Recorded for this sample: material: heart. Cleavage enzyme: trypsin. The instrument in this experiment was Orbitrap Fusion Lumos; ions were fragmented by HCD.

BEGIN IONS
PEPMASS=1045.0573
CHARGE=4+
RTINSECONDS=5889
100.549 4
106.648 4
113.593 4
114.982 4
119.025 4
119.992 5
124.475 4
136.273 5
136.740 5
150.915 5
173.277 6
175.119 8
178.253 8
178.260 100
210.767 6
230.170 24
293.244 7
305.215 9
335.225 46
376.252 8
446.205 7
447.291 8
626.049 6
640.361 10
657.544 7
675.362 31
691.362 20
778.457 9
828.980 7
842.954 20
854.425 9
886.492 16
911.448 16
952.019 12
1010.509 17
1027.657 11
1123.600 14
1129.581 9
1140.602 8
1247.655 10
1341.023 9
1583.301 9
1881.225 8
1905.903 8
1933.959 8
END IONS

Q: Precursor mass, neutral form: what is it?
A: Applying (m/z − 1.00728) × 4 yields 4176.200 Da.

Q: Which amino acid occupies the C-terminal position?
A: Arginine, symbol R.

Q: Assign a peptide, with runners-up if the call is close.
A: [TMTpro]-AAEDYGVIK[TMTpro]TDMFQTVDLYEGK[TMTpro]DMAAVQR (good)

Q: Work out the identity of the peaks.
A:
  175.12 y1
  305.22 tag ion
  376.25 b1
  447.29 b2
  640.36 y9(2+)
  675.36 y6
  691.36 b4
  778.46 b9(2+)
  828.98 b10(2+)
  842.95 y12(2+)
  854.43 b5
  886.49 b11(2+)
  911.45 b6
  952.02 b12(2+)
  1010.51 b7
  1123.60 b8
  1129.58 y17-17(2+)